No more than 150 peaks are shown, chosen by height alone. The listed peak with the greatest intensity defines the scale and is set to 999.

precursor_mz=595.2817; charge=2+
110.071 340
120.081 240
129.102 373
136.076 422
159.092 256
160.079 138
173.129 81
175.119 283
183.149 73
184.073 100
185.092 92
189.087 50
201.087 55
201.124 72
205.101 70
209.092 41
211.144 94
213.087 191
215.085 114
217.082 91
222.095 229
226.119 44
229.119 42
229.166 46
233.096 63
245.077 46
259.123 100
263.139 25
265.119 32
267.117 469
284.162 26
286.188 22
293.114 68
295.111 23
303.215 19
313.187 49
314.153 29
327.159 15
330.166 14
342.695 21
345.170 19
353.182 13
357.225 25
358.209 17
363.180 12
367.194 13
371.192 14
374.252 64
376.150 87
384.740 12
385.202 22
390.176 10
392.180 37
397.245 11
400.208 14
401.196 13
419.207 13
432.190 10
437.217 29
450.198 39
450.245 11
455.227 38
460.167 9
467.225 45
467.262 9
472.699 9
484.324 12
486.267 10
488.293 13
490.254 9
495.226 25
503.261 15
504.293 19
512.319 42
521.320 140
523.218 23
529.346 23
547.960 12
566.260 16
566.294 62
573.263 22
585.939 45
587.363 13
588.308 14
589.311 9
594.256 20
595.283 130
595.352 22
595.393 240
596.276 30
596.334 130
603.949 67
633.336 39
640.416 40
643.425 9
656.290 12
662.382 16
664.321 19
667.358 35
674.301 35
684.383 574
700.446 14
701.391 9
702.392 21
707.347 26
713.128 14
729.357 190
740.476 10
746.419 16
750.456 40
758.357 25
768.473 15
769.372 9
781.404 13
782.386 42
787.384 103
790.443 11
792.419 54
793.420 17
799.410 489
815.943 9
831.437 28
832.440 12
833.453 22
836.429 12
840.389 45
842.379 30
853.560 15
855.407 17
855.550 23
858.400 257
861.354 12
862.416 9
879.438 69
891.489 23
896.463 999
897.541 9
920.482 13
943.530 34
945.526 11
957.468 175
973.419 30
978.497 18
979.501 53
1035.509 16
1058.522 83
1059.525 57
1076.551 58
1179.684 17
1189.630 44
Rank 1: MTVEYVYER
P(correct): 0.99
Modifications: none
Molecular formula: C53H80N12O17S
Calculated mass: 1188.5485 Da
Intensity explained: 20%
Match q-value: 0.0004
Protein's organism: Homo sapiens
Residues whose order the peaks leave open: Y7-E8
Peaks accounted for:
| m/z | ion |
|---|---|
| 136.076 | immonium Y |
| 175.119 | y1 |
| 205.101 | a2 |
| 215.085 | b2-H2O |
| 233.096 | b2 |
| 314.153 | b3-H2O |
| 330.166 | int. TVE |
| 392.180 | int. VEY |
| 450.198 | y3-NH3 |
| 467.225 | y3 |
| 566.294 | y4 |
| 595.283 | precursor++ |
| 729.357 | y5 |
| 840.389 | y6-H2O |
| 858.400 | y6 |
| 957.468 | y7 |
| 1058.522 | y8 |
| 1059.525 | y8 isotope |

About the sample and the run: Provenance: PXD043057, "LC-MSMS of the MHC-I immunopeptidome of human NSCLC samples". Organism: Homo sapiens. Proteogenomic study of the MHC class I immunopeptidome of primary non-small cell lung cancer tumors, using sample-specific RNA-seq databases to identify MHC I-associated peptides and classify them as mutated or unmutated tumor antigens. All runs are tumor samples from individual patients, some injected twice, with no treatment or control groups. Recorded for this sample: material: lung tumor tissue; clinical group: non-small cell lung carcinoma; extract: MHC class I immunoprecipitation (W6/32), eluted peptides. No protease was used to prepare these peptides. Note that the instrument was orbitrap.